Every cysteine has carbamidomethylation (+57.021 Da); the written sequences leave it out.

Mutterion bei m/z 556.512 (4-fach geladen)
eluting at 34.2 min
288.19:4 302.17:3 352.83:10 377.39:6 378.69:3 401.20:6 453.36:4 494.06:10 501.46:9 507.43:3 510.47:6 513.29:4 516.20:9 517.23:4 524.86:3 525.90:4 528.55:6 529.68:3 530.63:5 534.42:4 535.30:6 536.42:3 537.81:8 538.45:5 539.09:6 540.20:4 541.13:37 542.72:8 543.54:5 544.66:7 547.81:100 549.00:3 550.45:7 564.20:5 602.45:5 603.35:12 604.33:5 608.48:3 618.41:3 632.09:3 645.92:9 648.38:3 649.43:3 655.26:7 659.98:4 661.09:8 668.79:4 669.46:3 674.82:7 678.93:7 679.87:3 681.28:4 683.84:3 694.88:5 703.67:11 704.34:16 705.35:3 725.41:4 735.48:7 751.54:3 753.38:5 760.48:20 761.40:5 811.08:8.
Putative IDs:
1) SHQCNECGKAFSLTSDLIR: confident, 99%
Molecular formula: C91H147N29O32S2 | Monoisotopic mass: 2222.0208 Da | Intensity explained: 27% | Bond coverage: 6 of 18 | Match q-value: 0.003 | Measured neutral mass: 2222.019 Da
Peak identities: y_2 = 288.19, y_3 = 401.20, y_4 = 516.20, y_5 = 603.35, y_6 = 704.34, y_6(2+) = 352.83, b_12(2+) = 703.67, b_13(2+) = 760.48, b_14(3+) = 541.13, y_5 M+1 = 604.33, y_6 M+1 = 705.35

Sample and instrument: Sample conditions: run type: standard; material: synthetic tryptic peptide pool. Precursors were fragmented using CID; instrument: Orbitrap Fusion ETD. Fragment tolerance: 0.5 m/z. These are synthetic peptides, not a digest.